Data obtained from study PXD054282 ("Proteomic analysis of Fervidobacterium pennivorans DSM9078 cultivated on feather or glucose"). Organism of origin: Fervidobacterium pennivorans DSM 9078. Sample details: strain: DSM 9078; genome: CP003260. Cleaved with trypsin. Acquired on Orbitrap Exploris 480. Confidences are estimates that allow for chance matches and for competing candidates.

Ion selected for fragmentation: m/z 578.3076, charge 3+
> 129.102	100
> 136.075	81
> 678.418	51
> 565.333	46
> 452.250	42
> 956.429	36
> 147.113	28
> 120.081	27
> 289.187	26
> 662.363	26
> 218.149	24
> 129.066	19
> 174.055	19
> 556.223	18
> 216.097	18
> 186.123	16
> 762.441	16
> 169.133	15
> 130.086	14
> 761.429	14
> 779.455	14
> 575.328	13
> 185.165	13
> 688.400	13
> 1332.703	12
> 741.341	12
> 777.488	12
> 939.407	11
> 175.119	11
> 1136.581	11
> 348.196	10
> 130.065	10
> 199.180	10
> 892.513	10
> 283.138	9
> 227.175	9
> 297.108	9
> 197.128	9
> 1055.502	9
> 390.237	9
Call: TNGKPVDEDVLLYAAK, probability 99%
Chemical formula: C77H125N19O26
Theoretical neutral mass: 1731.9043 Da
Error: -1.9 ppm
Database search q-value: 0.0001
Source protein: Rqc2 homolog RqcH (rqcH, H9UBP6)
Position in protein: 497-512
Precursor neutral mass: 1731.901 Da
Stretches of unproven order: T1-N2, G3-K4, P5-V6, D7-E8
Fragment annotation: y_1-18 (129.102), immonium Y (136.075), y_6 (678.418), y_5 (565.333), y_4 (452.250), b_9 (956.429), y_1 (147.113), y_3 (289.187), y_2 (218.149), int(PVDED) (556.223), b_2 (216.097), int(GK) (186.123), int(PV-28) (169.133), y_1-17 (130.086), y_12 (1332.703), y_7 (777.488), b_9-17 (939.407), y_10 (1136.581), int(LL-28) (199.180), y_8 (892.513), int(LL) (227.175), int(PV) (197.128), b_10 (1055.502), int(LLY) (390.237)